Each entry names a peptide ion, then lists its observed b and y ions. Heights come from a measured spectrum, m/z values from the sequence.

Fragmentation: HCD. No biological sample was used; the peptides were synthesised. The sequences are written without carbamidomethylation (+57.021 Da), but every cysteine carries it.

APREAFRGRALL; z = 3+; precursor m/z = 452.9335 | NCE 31
132.102 749 y(1)
325.198 250 b(3)
414.727 250 b(7)++
452.280 999 y(8)++
454.241 624 b(4)
516.801 624 y(9)++
521.289 125 b(9)++
525.278 375 b(5)
529.346 749 y(5)
672.346 250 b(6)

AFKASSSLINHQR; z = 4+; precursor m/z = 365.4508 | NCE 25
175.119 160 y(1)
219.113 70 b(2)
220.622 140 y(3)++
260.821 10 y(6)+++
277.643 230 y(4)++
289.831 10 y(7)+++
303.178 290 y(2)
334.185 549 y(5)++
347.208 70 b(3)
390.727 410 y(6)++
414.230 420 y(11)+++
418.245 50 b(4)
434.243 480 y(7)++
440.236 390 y(3)
463.253 390 y(12)+++
477.759 270 y(8)++
505.277 80 b(5)
521.275 340 y(9)++
554.279 999 y(4)
556.794 939 y(10)++
592.309 50 b(6)
620.841 130 y(11)++
667.363 460 y(5)
679.341 60 b(7)
780.448 80 y(6)
867.480 50 y(7)
954.512 50 y(8)

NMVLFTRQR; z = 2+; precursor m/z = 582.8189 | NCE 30
175.119 460 y(1)
246.091 999 b(2)
303.178 120 y(2)
345.159 749 b(3)
354.201 80 y(5)++
410.743 90 y(6)++
458.243 140 b(4)
460.277 310 y(7)++
525.797 170 y(8)++
560.326 140 y(4)
707.395 230 y(5)
820.479 390 y(6)
862.460 170 b(7)
919.547 190 y(7)
990.519 260 b(8)

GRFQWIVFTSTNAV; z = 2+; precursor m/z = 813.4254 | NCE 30
118.086 30 y(1)
189.123 90 y(2)
303.166 70 y(3)
444.248 80 b(7)++
489.257 120 b(4)
517.782 100 b(8)++
568.306 100 b(9)++
592.294 70 y(6)
675.336 180 b(5)
739.362 60 y(7)
754.886 380 b(13)++
788.420 539 b(6)
887.489 999 b(7)
1034.557 440 b(8)
1135.605 340 b(9)
1222.637 150 b(10)
1323.684 120 b(11)
1437.727 90 b(12)

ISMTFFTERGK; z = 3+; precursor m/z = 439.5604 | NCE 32
147.113 30 y(1)
201.123 180 b(2)
204.134 30 y(2)
295.666 20 y(5)++
360.235 90 y(3)
369.201 90 y(6)++
433.212 40 b(4)
442.735 180 y(7)++
489.278 150 y(4)
493.259 260 y(8)++
558.779 70 y(9)++
590.326 669 y(5)
602.295 170 y(10)++
737.394 999 y(6)
884.462 599 y(7)
985.510 500 y(8)

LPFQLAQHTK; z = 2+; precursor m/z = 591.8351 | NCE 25
147.113 30 y(1)
211.144 110 b(2)
248.160 80 y(2)
358.213 40 b(3)
385.219 60 y(3)
413.233 10 y(7)++
468.259 30 b(8)++
486.271 90 b(4)
486.767 180 y(8)++
513.278 50 y(4)
518.782 80 b(9)++
535.293 999 y(9)++
584.315 160 y(5)
599.355 50 b(5)
670.392 30 b(6)
697.399 140 y(6)
798.451 30 b(7)
825.458 110 y(7)
935.510 40 b(8)
972.526 180 y(8)
1036.557 30 b(9)
1069.579 30 y(9)

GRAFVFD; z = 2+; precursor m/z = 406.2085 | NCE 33
134.045 390 y(1)
214.130 40 b(2)
281.113 220 y(2)
285.167 70 b(3)
432.235 649 b(4)
531.304 999 b(5)
678.372 150 b(6)

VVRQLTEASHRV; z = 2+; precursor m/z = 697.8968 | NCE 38
199.144 40 b(2)
274.187 30 y(2)
355.245 80 b(3)
411.246 30 y(3)
483.304 20 b(4)
498.278 20 y(4)
561.307 20 b(10)++
569.315 80 y(5)
598.828 20 y(10)++
639.357 110 b(11)++
648.363 999 y(11)++
799.406 60 y(7)
826.478 60 b(7)
897.515 40 b(8)
912.490 70 y(8)
984.547 80 b(9)
1040.548 90 y(9)
1121.606 50 b(10)

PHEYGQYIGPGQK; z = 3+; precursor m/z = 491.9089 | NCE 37
147.113 60 y(1)
215.126 110 y(4)++
235.119 559 b(2)
243.637 10 y(5)++
275.171 60 y(2)
292.627 40 b(5)++
332.193 130 y(3)
356.656 10 b(6)++
364.162 250 b(3)
429.246 370 y(4)
486.267 999 y(5)
527.225 140 b(4)
584.246 170 b(5)
599.351 260 y(6)
712.305 480 b(6)
762.414 90 y(7)
875.368 180 b(7)

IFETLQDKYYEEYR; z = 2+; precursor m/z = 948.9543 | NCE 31
175.119 260 y(1)
261.160 919 b(2)
338.182 909 y(2)
390.202 390 b(3)
467.225 390 y(3)
491.250 509 b(4)
596.267 250 y(4)
604.334 150 b(5)
647.291 100 y(9)++
703.833 290 y(10)++
732.393 80 b(6)
754.357 829 y(11)++
759.331 589 y(5)
818.878 669 y(12)++
847.420 120 b(7)
892.412 729 y(13)++
922.394 809 y(6)
975.515 70 b(8)
1050.489 819 y(7)
1138.578 100 b(9)
1165.516 999 y(8)
1293.575 969 y(9)
1301.641 20 b(10)
1406.659 340 y(10)
1507.706 260 y(11)
1559.726 30 b(12)
1636.749 190 y(12)

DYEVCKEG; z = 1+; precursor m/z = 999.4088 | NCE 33
279.098 460 b(2)
333.177 320 y(3)
408.140 999 b(3)
493.208 430 y(4)
507.209 230 b(4)
592.276 140 y(5)
667.239 50 b(5)
721.319 70 y(6)
795.334 20 b(6)
884.382 70 y(7)
924.377 190 b(7)

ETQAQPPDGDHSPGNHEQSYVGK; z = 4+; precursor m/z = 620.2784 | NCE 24
231.098 10 b(2)
359.156 10 b(3)
430.193 20 b(4)
537.910 20 y(15)+++
558.252 50 b(5)
608.291 20 y(11)++
608.603 30 y(17)+++
640.954 999 y(18)+++
683.640 10 y(19)+++
707.319 20 y(20)+++
750.005 20 y(21)+++
912.401 20 y(17)++
960.927 50 y(18)++

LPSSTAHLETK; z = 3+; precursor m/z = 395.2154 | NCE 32
147.113 749 y(1)
211.144 150 b(2)
248.160 999 y(2)
314.177 320 y(5)++
347.680 160 b(7)++
349.695 130 y(6)++
377.203 370 y(3)
400.219 240 y(7)++
443.735 460 y(8)++
487.251 809 y(9)++
490.287 649 y(4)
535.777 240 y(10)++
627.346 589 y(5)
694.352 100 b(7)
698.383 450 y(6)
799.431 380 y(7)
886.463 390 y(8)
973.495 519 y(9)

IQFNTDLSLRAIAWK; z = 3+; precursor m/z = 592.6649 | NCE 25
147.113 20 y(1)
242.150 260 b(2)
333.192 20 y(2)
389.218 20 b(3)
404.229 20 y(3)
529.329 40 y(9)++
586.843 20 y(10)++
637.367 50 y(11)++
694.388 130 y(12)++
767.922 999 y(13)++
831.952 120 y(14)++